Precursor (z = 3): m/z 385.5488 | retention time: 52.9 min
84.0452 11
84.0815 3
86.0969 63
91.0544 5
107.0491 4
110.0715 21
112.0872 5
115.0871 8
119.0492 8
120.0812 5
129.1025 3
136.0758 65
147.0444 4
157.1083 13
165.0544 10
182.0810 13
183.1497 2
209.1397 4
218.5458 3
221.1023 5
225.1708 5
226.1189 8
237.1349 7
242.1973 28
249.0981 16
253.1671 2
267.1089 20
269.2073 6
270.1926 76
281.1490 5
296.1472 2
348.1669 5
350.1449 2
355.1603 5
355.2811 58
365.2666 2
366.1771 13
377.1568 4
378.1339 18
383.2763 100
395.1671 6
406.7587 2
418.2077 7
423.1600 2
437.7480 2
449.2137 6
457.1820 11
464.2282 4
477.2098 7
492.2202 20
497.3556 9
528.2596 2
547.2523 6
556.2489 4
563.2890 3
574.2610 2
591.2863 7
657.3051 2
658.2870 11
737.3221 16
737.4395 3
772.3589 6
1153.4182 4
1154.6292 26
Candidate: RLLPQEHVY
ID confidence: 0.99
Also possible: n/a
PTMs: none | Molecular formula: C53H83N15O14 | Error: +0.2 ppm | Share of listed intensity explained: 78% | Bonds covered: 6 of 8 | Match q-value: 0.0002 | Source protein: BBSome complex member BBS5 (BBS5, Q8N3I7) | Order not shown by the fragments: R1-L2, P4-Q5
Assigned peaks: 383.2763 is b3, 270.1926 is b2, 136.0758 is immonium Y, 86.0969 is immonium L/I, 355.2811 is a3, 242.1973 is a2, 1154.6292 is precursor, 110.0715 is immonium H, 267.1089 is EH internal, 492.2202 is PQEH internal, 249.0981 is EH-H2O internal, 182.0810 is y1, 366.1771 is EHV internal, 84.0452 is immonium E-H2O, 658.2870 is y5-NH3, 226.1189 is PQ internal, 418.2077 is y3, 237.1349 is HV internal, 591.2863 is PQEHV internal, 772.3589 is y6, 395.1671 is QEH internal, 547.2523 is y4, 112.0872 is immonium R-NH3, 348.1669 is EHV-H2O internal, 355.1603 is PQE internal, 281.1490 is y2, 377.1568 is QEH-H2O internal, 209.1397 is HV-CO internal, 253.1671 is b2-NH3, 657.3051 is y5-H2O, 365.2666 is b3-H2O, 437.7480 is b7++

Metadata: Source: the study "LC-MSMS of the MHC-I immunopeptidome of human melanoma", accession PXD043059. The biological material was derived from Homo sapiens. Sample details: extract: MHC class I immunoprecipitated peptides. The analysis was done without digesting the sample with a protease. Which instrument? orbitrap.